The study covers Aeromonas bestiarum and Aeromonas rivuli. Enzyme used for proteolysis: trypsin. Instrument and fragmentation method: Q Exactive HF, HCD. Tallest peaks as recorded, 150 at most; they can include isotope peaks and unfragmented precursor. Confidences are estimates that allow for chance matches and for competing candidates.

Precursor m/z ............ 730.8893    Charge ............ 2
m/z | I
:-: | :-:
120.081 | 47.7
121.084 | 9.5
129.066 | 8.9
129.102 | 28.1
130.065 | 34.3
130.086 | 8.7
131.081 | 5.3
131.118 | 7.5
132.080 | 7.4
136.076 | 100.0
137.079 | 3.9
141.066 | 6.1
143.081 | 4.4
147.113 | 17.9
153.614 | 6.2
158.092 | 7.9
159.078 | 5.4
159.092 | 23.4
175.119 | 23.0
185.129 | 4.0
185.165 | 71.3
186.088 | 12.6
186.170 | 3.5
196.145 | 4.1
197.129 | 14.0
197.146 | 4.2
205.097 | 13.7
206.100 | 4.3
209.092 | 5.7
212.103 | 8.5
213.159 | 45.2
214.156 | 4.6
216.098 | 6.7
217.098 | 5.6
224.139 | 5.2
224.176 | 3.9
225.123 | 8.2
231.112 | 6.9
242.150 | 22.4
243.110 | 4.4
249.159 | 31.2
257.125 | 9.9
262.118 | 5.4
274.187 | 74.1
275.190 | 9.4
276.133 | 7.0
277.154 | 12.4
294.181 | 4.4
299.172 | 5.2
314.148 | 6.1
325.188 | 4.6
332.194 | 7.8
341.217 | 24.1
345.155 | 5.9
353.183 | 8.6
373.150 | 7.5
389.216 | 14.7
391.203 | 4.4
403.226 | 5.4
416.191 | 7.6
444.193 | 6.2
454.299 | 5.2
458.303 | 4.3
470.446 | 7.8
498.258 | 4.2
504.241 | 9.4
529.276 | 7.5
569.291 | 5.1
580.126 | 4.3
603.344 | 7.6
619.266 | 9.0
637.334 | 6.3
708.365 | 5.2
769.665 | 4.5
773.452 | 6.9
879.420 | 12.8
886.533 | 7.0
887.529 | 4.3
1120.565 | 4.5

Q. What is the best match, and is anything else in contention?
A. VLQLQFIDDDVR
ID confidence: almost certain

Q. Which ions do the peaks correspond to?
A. 120.081: F immonium | 121.084: F immonium iso1 | 158.092: y1-NH3 | 175.119: y1 | 185.165: a2 | 186.170: a2 iso1 | 213.159: b2 | 274.187: y2 | 275.190: y2 iso1 | 341.217: b3 | 389.216: y3 | 454.299: b4 | 504.241: y4 | 619.266: y5 | 879.420: y7 | 1120.565: y9

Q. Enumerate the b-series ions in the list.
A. b2, b3 and b4.

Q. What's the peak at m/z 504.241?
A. The peak at m/z 504.241 is y4: the last 4 residues (DDVR), charge 1+.

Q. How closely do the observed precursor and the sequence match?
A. The theoretical value, m/z 730.8908, yields a relative error of -2.1 ppm.